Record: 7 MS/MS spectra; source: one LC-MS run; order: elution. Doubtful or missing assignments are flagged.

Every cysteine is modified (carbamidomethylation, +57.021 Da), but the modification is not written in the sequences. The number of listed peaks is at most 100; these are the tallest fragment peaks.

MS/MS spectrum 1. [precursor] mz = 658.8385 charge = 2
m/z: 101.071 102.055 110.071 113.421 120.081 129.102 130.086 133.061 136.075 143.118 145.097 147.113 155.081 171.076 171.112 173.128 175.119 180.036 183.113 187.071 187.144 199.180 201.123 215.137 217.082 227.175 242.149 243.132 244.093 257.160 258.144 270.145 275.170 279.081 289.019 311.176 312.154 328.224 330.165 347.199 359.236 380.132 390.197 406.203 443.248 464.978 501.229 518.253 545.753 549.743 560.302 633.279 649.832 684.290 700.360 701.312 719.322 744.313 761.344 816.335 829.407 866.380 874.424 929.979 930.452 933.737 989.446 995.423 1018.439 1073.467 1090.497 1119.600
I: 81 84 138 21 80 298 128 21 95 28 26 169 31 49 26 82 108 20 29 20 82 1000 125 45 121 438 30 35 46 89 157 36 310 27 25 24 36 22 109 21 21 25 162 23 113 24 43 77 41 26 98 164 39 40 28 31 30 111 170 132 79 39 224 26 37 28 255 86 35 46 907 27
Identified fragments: 101.071 imm. Q, 129.102 y1-H2O, 130.086 y1-NH3, 147.113 y1, 187.144 int. IT-CO, 199.180 a2, 215.137 int. IT, 217.082 int. TD, 227.175 b2, 242.149 int. LQ, 244.093 int. QD, 257.160 y2-H2O, 258.144 y2-NH3, 275.170 y2, 312.154 int. ITD-H2O, 328.224 b3, 330.165 int. ITD, 390.197 y3, 443.248 b4, 501.229 y4-NH3, 518.253 y4, 545.753 y9++, 633.279 y5, 649.832 parent-H2O++, 744.313 y6-NH3, 761.344 y6, 874.424 y7, 989.446 y8, 1073.467 y9-NH3, 1090.497 y9
Putative peptide: LITDLQDQN[Deamidated]QK (prob. 0.99)

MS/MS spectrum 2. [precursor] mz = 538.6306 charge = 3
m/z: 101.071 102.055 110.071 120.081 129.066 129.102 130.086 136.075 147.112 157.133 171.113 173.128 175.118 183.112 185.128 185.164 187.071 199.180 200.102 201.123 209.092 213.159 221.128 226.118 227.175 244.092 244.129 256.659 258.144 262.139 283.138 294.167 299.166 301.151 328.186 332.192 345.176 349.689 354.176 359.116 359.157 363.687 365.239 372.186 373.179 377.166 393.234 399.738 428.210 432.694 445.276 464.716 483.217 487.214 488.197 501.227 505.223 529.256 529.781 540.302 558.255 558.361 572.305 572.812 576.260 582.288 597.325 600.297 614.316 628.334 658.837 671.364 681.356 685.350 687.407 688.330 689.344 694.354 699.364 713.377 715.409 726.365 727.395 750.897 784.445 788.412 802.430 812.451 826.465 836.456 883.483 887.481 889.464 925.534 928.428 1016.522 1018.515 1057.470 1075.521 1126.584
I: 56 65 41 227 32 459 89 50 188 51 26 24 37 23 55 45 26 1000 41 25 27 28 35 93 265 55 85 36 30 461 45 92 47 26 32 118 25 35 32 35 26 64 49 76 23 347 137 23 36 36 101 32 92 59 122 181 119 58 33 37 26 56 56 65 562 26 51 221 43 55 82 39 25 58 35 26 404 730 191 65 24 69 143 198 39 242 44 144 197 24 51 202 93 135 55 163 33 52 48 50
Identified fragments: 101.071 imm. Q, 102.055 imm. E, 129.066 int. AG, 129.102 y1-H2O, 130.086 y1-NH3, 147.112 y1, 157.133 int. IA-CO, 185.128 int. IA, 185.164 int. VI-CO, 199.180 a2, 200.102 int. AQ, 213.159 int. VI, 227.175 b2, 244.092 int. QN[Deamidated], 244.129 y2-H2O, 258.144 int. KE, 262.139 y2, 301.151 int. GDK, 328.186 int. EVV, 345.176 y6++, 359.116 int. QN[Deamidated]D, 359.157 y3-H2O, 372.186 int. AGDK, 377.166 y3, 428.210 int. IAQN[Deamidated], 487.214 y4-H2O, 488.197 y4-NH3, 505.223 y4, 558.255 y5-H2O, 572.812 y10++, 576.260 y5, 658.837 y12++, 685.350 y13-H2O++, 689.344 y6, 694.354 y13++, 727.395 b7, 750.897 y14++, 788.412 y7, 826.465 b8, 887.481 y8, 925.534 b9, 1016.522 y9
Putative peptide: IIAGDKEVVIAQN[Deamidated]DK (prob. 0.99)

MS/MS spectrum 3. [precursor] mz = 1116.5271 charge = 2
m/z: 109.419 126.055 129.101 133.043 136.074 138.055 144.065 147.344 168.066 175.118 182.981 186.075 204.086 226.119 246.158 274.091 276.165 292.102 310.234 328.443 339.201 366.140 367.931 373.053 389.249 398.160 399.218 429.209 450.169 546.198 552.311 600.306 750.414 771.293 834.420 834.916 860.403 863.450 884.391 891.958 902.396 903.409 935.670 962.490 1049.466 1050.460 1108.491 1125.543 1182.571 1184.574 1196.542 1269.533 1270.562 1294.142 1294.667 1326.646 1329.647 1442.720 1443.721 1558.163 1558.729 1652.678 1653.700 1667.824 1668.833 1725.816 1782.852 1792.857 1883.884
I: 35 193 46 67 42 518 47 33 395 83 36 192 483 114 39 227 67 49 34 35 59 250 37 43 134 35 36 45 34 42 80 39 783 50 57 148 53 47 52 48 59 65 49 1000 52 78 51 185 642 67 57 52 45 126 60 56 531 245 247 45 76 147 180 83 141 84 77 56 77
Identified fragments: 133.043 imm. C(cam), 136.074 imm. Y, 175.118 y1, 226.119 int. PQ, 276.165 y2, 339.201 int. PQL, 389.249 y3, 450.169 b4, 546.198 b6-H2O, 552.311 y4, 750.414 y6, 771.293 b8-H2O, 834.420 y14++, 834.916 y14++ isotope, 884.391 b9-H2O, 902.396 b9, 962.490 y8, 1049.466 b10, 1050.460 b10 isotope, 1125.543 y9, 1182.571 y10, 1269.533 b12, 1329.647 y11, 1442.720 y12, 1443.721 y12 isotope, 1667.824 y14, 1668.833 y14 isotope
Putative peptide: TSCTGGPQLFGYPDPTYLTR at M+1 (prob. 0.90)

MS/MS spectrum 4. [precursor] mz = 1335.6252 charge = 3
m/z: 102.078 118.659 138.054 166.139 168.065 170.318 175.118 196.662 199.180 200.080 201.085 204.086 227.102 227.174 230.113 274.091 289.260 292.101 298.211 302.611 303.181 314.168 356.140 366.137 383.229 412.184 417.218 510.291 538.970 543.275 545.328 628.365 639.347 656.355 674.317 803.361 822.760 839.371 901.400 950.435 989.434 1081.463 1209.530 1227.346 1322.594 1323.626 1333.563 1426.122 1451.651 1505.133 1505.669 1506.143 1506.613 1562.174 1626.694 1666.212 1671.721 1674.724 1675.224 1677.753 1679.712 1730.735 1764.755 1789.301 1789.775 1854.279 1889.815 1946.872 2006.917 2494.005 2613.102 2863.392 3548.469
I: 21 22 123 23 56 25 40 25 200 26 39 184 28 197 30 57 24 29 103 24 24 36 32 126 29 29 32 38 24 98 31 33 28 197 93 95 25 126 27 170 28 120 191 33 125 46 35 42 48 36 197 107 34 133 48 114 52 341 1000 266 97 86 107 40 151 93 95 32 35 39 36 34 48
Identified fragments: 175.118 y1, 199.180 a2, 201.085 int. AE, 227.102 int. PE, 227.174 b2, 230.113 int. TQ, 298.211 b3, 303.181 y2, 314.168 int. LAE, 356.140 int. PEE, 417.218 y3, 510.291 b5-H2O, 628.365 a6, 639.347 b6-NH3, 656.355 b6, 674.317 y5, 803.361 y6, 839.371 y13++, 950.435 y7, 1081.463 y8, 1209.530 y9, 1322.594 y10, 1426.122 y24++, 1451.651 y11, 1505.133 y26++, 1666.212 y29-NH3++, 1674.724 y29++, 1675.224 y29++ isotope, 1677.753 y13, 1764.755 y14, 1789.301 y31++, 2006.917 y16
Putative peptide: ILAETQPELGTWGDGKGEDELSPEEIQMFEQENQR at M+1 (prob. 0.90)

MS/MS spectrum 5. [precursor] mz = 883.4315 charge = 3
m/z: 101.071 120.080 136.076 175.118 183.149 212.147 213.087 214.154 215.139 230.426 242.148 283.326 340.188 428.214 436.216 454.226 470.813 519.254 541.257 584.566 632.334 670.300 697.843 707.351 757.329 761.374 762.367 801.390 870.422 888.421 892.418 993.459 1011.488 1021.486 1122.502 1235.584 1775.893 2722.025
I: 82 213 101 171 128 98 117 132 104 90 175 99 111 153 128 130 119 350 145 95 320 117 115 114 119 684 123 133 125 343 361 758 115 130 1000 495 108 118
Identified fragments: 101.071 a1, 175.118 y1, 214.154 a2, 215.139 int. LT, 242.148 b2, 428.214 int. LENA, 454.226 int. PLEN, 519.254 y4, 541.257 b5-H2O, 632.334 y5, 670.300 b6-H2O, 761.374 y6, 801.390 b7, 870.422 b8-H2O, 888.421 b8, 892.418 y7, 993.459 y8, 1122.502 y9, 1235.584 y10
Putative peptide: QISTEEISPLENAIETMELTNER at M+1 (prob. 0.90)

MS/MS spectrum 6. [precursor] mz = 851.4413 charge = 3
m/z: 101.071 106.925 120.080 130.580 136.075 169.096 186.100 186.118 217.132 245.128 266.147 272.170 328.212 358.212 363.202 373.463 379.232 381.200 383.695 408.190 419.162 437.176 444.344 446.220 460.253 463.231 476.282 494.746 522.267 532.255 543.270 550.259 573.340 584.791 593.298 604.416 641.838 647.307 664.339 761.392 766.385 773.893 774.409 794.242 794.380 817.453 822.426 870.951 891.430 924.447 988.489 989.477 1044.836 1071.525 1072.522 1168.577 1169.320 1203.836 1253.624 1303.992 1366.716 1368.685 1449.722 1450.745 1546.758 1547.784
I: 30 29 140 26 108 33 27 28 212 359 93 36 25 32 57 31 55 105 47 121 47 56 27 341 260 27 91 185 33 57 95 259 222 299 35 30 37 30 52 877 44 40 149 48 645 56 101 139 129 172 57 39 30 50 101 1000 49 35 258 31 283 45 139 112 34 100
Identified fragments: 120.080 imm. F, 136.075 imm. Y, 169.096 int. PA, 245.128 y4-NH3++, 266.147 int. PPA, 272.170 y2, 358.212 int. LPF, 363.202 int. PPPA, 379.232 int. PPAL, 381.200 y7++, 408.190 int. PFY, 437.176 b4-H2O, 446.220 b8-H2O++, 460.253 int. PPPPA, 476.282 int. PPPAL, 494.746 b9-H2O++, 543.270 b10-H2O++, 550.259 b5-H2O, 573.340 int. PPPPAL, 584.791 y10++, 593.298 y5, 647.307 b6-H2O, 664.339 y6, 761.392 y7, 773.893 y14++, 794.380 b7-H2O, 822.426 y15++, 870.951 y16++, 891.430 b8-H2O, 924.447 y8, 988.489 b9-H2O, 989.477 b9-NH3, 1071.525 y9, 1168.577 y10, 1253.624 b12-H2O, 1366.716 b13-H2O
Putative peptide: Q[Deamidated]SHTLPFPPPPALPFYPASAYPR (prob. 0.65) / QSHTLPFPPPPALPFYPASAYPR at M+1 (prob. 0.25)
A deamidated peptide is hard to tell from a heavier isotope of the unmodified one.

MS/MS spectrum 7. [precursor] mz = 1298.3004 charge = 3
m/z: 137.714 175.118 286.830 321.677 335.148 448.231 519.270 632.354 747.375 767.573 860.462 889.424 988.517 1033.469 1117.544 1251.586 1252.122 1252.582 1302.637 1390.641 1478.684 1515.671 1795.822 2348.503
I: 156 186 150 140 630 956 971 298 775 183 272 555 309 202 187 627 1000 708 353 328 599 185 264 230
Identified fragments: 175.118 y1, 335.148 y2, 448.231 y3, 519.270 y4, 632.354 y5, 747.375 y6, 860.462 y7, 889.424 b8, 988.517 y8, 1390.641 y11
Putative peptide: VDDEILGFISEATPLGGIQAASTESCNQQLDLALCR at M+1 (prob. 0.80) / VDDEILGFISEATPLGGIQAASTESCNQ[Deamidated]QLDLALCR (prob. 0.05) / another sequence or form (prob. 0.15)
A deamidated peptide is hard to tell from a heavier isotope of the unmodified one.

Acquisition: The specimen is from Homo sapiens. Sample conditions: fraction: 02. Peptides were generated by digestion with trypsin. Ions fragmented via HCD.